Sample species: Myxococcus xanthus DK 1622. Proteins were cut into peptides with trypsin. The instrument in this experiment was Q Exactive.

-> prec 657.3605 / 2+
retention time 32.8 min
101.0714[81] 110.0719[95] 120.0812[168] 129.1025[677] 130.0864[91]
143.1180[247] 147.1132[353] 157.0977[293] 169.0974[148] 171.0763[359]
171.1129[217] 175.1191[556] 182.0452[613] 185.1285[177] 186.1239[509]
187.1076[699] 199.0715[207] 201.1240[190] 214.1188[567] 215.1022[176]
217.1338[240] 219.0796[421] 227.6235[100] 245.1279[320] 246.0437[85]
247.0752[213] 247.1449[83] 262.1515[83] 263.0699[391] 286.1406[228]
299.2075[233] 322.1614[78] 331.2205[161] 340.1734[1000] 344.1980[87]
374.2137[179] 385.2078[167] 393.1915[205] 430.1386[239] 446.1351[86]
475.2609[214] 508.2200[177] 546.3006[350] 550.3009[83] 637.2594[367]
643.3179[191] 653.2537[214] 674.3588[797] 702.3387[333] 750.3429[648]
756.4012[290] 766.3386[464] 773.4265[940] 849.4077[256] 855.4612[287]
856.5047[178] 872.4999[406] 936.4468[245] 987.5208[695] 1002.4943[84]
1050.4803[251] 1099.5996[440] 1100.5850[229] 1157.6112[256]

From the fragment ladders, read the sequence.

Precursor m/z 657.3605, charge 2+, neutral mass 1312.706 Da.

Reading the y ions from the C-terminus, with water plus a proton (19.018) as the start:
y1 175.1191: +156.1013 = R
y3 374.2137: +199.0946 = a gap, perhaps A + Q
y4 475.2609: +101.0472 = T
y5 546.3006: +71.0397 = A
y6 674.3588: +128.0582 = Q
y7 773.4265: +99.0677 = V
y8 872.4999: +99.0734 = V
y9 987.5208: +115.0209 = D
y11 1157.6112: +170.0904 = a gap, perhaps A + V, or G + L/I
Beyond the last y ion, up to the whole peptide (MH+): 156.10 = a gap, perhaps R, or G + V

Beginning at a proton (1.007), read the b ions from the N-terminus:
b 157.0977: +156.0904 = a gap, perhaps R, or G + V
b 214.1188: +57.0211 = G

Between the cleavages of b 214.1188 and y 987.5208, by the precursor mass: 113.08 = L/I

So far the sequence reads [156.0904]GLDVVQAT[199.0946]R, with masses in place of the unread parts. L = Leu or Ile.

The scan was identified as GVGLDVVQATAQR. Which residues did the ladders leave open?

156.0904 = GV (calculated 156.090)
199.0946 = AQ (calculated 199.096)
Peptide mass: 1312.710 Da (calculated).

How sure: 99%
Assigned peaks: 101.0714 Imm-Q, 129.1025 a2, 157.0977 b2, 175.1191 y1, 186.1239 a3, 214.1188 b3, 286.1406 internal GLD, 374.2137 y3, 385.2078 internal VGLD, 475.2609 y4, 546.3006 y5, 674.3588 y6, 756.4012 y7-NH3, 773.4265 y7, 855.4612 y8-NH3, 872.4999 y8, 987.5208 y9, 1157.6112 y11